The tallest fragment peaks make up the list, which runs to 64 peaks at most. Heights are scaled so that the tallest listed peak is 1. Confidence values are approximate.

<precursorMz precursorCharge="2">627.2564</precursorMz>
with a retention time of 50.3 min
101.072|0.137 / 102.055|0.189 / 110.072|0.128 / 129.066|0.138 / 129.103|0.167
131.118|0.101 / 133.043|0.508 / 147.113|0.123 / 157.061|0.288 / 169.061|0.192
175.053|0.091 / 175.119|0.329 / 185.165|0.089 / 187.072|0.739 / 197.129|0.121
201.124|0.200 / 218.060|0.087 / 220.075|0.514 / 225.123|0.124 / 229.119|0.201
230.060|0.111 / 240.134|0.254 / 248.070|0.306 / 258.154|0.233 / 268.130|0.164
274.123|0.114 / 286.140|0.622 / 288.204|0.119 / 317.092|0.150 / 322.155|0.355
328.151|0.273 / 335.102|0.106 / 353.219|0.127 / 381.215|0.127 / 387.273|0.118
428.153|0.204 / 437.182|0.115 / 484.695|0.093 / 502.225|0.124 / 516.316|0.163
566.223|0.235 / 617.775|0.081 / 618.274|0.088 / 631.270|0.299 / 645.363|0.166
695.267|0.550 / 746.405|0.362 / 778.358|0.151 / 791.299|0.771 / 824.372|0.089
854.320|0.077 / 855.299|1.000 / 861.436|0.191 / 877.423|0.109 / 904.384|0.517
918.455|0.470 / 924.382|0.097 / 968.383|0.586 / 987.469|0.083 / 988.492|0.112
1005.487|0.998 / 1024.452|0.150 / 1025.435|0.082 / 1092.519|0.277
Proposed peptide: EGVLC[Carbamidomethyl]EEN[Deamidated]M[Oxidation]R
Assignment confidence: fairly confident
Also possible: none
Modifications: carbamidomethylation on C5, deamidation on N8 and oxidation on M9; Elemental formula: C48H80N14O21S2; Calculated monoisotopic mass: 1252.5064 Da; Precursor mass error: -6.5 ppm; Intensity explained: 50%; Protein's organism: Gallus gallus; Neutral mass: 1252.498 Da; Order not fixed by the main ion series: E1-G2
Explained peaks:
101.072|0.137 ? / 102.055|0.189 a1 / 110.072|0.128 ? / 129.066|0.138 ? / 129.103|0.167 ?
131.118|0.101 ? / 133.043|0.508 Imm-C(cam) / 147.113|0.123 ? / 157.061|0.288 ? / 169.061|0.192 b2-H2O
175.053|0.091 ? / 175.119|0.329 y1 / 185.165|0.089 ? / 187.072|0.739 b2 / 197.129|0.121 ?
201.124|0.200 ? / 218.060|0.087 ? / 220.075|0.514 ? / 225.123|0.124 ? / 229.119|0.201 ?
230.060|0.111 ? / 240.134|0.254 ? / 248.070|0.306 ? / 258.154|0.233 y2-CH4SO / 268.130|0.164 b3-H2O
274.123|0.114 ? / 286.140|0.622 b3 / 288.204|0.119 ? / 317.092|0.150 ? / 322.155|0.355 y2
328.151|0.273 ? / 335.102|0.106 ? / 353.219|0.127 ? / 381.215|0.127 b4-H2O / 387.273|0.118 ?
428.153|0.204 y6++ / 437.182|0.115 y3 / 484.695|0.093 y7++ / 502.225|0.124 y4-CH4SO / 516.316|0.163 ?
566.223|0.235 y4 / 617.775|0.081 ? / 618.274|0.088 ? / 631.270|0.299 y5-CH4SO / 645.363|0.166 ?
695.267|0.550 y5 / 746.405|0.362 ? / 778.358|0.151 ? / 791.299|0.771 y6-CH4SO / 824.372|0.089 ?
854.320|0.077 ? / 855.299|1.000 y6 / 861.436|0.191 ? / 877.423|0.109 ? / 904.384|0.517 y7-CH4SO
918.455|0.470 ? / 924.382|0.097 ? / 968.383|0.586 y7 / 987.469|0.083 ? / 988.492|0.112 ?
1005.487|0.998 ? / 1024.452|0.150 ? / 1025.435|0.082 ? / 1092.519|0.277 ?

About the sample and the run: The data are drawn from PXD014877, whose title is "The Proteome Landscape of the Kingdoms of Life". Experimental condition: organism: Gallus gallus; fraction: high-pH fraction 7. Enzyme used for proteolysis: trypsin. How were the spectra acquired? On Q Exactive, using HCD.